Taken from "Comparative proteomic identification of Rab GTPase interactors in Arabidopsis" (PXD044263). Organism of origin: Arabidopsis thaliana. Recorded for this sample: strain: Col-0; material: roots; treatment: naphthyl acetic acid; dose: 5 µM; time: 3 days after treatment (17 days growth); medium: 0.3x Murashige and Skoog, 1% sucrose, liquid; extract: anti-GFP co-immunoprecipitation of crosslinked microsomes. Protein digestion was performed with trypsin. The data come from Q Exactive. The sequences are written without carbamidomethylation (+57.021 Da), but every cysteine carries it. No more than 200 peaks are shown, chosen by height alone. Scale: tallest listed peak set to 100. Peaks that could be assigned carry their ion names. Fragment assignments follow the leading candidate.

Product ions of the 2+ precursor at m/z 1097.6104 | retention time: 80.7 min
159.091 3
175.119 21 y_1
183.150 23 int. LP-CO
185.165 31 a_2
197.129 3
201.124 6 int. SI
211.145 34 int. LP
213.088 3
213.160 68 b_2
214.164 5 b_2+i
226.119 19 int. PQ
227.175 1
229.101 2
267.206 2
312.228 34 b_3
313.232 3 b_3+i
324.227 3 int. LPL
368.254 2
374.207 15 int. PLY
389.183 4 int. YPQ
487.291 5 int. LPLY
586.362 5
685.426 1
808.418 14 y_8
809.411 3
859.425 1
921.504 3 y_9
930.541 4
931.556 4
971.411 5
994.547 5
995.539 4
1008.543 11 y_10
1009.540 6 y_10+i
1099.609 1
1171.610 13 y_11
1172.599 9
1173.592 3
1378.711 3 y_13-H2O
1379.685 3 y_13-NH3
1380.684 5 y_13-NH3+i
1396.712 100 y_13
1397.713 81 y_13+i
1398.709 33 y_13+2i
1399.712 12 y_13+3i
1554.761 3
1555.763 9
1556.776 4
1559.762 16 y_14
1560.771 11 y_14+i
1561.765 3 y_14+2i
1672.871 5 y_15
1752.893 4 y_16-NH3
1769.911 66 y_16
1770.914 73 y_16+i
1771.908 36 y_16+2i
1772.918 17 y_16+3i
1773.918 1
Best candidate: LVVLPLYPQYSISTTGSSIR
Match confidence: 0.99
Modified residues: none; Calculated mass: 2193.2045 Da; Precursor mass error: +0.8 ppm; Explained intensity: 91%; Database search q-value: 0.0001; Order taken from the database: L1-V2, P8-Q9, S13-I19